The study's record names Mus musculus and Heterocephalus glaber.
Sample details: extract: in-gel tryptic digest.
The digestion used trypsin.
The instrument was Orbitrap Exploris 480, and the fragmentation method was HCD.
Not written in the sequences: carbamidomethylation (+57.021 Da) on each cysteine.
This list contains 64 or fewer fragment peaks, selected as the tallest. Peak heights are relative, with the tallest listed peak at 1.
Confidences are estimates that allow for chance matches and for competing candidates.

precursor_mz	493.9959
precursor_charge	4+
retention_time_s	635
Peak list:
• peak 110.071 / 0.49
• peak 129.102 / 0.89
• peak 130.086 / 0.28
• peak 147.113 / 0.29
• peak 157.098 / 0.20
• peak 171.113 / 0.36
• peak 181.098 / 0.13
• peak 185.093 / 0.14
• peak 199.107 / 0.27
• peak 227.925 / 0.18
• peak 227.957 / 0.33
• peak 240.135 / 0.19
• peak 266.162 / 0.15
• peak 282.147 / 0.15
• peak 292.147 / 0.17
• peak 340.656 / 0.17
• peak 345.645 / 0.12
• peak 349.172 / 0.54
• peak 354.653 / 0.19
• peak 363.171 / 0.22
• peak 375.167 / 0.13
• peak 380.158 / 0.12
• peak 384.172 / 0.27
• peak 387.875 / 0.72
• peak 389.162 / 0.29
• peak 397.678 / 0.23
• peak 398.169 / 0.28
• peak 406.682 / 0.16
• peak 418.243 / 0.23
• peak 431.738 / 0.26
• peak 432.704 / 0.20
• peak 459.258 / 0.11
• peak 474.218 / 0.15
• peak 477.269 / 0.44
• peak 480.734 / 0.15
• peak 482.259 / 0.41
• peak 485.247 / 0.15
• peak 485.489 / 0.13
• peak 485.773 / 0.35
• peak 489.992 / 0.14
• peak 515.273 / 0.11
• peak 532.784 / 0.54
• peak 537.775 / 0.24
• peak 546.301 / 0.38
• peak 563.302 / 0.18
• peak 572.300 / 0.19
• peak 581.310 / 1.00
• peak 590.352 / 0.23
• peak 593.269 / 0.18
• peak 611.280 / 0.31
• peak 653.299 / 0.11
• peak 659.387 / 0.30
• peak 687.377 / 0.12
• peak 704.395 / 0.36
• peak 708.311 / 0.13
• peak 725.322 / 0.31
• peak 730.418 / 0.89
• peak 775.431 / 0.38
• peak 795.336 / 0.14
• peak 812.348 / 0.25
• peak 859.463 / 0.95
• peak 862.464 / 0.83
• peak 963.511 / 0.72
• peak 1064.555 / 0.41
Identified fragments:
imm(H): 110.071
y1-18: 129.102
y1-17: 130.086
y1: 147.113
internal SP-28: 157.098
internal PT-28: 171.113
internal PT-18: 181.098
internal SP: 185.093
internal PT: 199.107
b2: 266.162
y3: 349.172
b6-17^2: 354.653
y11^3: 387.875
b7-18^2: 397.678
b7-17^2: 398.169
b7^2: 406.682
y8^2: 431.738
y4-18: 459.258
internal KDTE: 474.218
y4: 477.269
y9^2: 482.259
y10^2: 532.784
y11-18^2: 572.300
y11^2: 581.310
y5: 590.352
b5-18: 593.269
b5: 611.280
y6: 704.395
b6: 725.322
y7: 775.431
b7-17: 795.336
b7: 812.348
y8: 862.464
y9: 963.511
y10: 1064.555
Proposed sequence: HKDTENSPTTSANLKSDK [firm]
Mods: none; Mass error: +2.4 ppm; Protein match: Breast carcinoma-amplified sequence 1 homolog (Bcas1, Q80YN3); Position in protein: 354-371; Taxon: Mus musculus; Measured neutral mass: 1971.954 Da; Order not fixed by the main ion series: H1-K2, D3-E5, S16-D17